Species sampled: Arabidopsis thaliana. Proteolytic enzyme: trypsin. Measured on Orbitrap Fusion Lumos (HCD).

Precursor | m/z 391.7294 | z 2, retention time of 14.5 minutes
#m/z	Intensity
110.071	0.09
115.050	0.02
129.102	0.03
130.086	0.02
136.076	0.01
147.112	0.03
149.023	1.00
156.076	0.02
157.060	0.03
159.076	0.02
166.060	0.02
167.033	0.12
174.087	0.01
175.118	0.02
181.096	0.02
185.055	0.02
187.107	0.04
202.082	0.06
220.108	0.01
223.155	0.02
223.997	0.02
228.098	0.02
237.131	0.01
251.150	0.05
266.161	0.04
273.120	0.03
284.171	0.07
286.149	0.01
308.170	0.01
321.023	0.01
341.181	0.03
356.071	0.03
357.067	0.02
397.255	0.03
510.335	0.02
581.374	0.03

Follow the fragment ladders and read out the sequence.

The neutral mass calculated from the precursor m/z 391.7294 and charge 2+ is 781.444 Da.

y series (read from the C-terminus; start 19.018, water plus a proton):
y1 147.112: +128.094 = K
y2 284.171: +137.059 = H
y3 397.255: +113.084 = L/I
y4 510.335: +113.080 = L/I
y5 581.374: +71.039 = A
From the last y ion to the intact peptide (MH+): 201.08 = maybe N + S; order not shown

Reading from the N-terminal end, the b series starts at a proton (1.007):
b2 202.082: +201.075 = maybe N + S; order not shown
b3 273.120: +71.038 = A

Sequence with mass gaps: [201.075]ALLHK. Read L as L or I.

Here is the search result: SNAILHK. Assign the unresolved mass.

201.075 = SN (calculated 201.075)
The whole peptide comes to 781.445 Da, against 781.444 measured.

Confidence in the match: very high
Labelled peaks: 110.071 -> imm H, 129.102 -> y1-H2O, 130.086 -> y1-NH3, 147.112 -> y1, 174.087 -> a2, 185.055 -> b2-NH3, 202.082 -> b2, 266.161 -> y2-H2O, 273.120 -> b3, 284.171 -> y2, 397.255 -> y3, 510.335 -> y4, 581.374 -> y5